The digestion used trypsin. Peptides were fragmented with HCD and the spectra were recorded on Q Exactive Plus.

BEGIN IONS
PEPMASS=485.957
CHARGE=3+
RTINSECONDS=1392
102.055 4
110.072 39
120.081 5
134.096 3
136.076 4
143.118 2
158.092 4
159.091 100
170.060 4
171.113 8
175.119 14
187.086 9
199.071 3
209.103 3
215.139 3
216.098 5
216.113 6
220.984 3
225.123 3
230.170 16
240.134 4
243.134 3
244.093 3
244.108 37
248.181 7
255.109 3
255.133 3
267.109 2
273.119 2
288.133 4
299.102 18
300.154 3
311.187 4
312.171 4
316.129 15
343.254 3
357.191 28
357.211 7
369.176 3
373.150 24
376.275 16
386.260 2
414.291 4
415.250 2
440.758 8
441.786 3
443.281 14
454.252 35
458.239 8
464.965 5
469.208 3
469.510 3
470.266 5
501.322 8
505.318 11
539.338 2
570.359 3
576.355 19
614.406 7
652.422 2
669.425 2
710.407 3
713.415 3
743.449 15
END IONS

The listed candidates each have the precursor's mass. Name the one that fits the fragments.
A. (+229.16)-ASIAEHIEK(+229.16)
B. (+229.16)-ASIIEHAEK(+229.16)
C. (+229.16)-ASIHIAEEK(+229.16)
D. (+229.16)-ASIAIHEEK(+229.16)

B, which is (+229.16)-ASIIEHAEK(+229.16). Counting the matched b and y ions gives 3 for A, 9 for B, 3 for C and 3 for D.

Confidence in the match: 98%
Annotation: 376.275 y1, 505.318 y2, 576.355 y3, 713.415 y4, 357.211 y4 2+, 501.322 b3, 614.406 b4, 743.449 b5, 440.758 b6 2+, 102.055 imm. E, 110.072 imm. H, 230.170 tag ion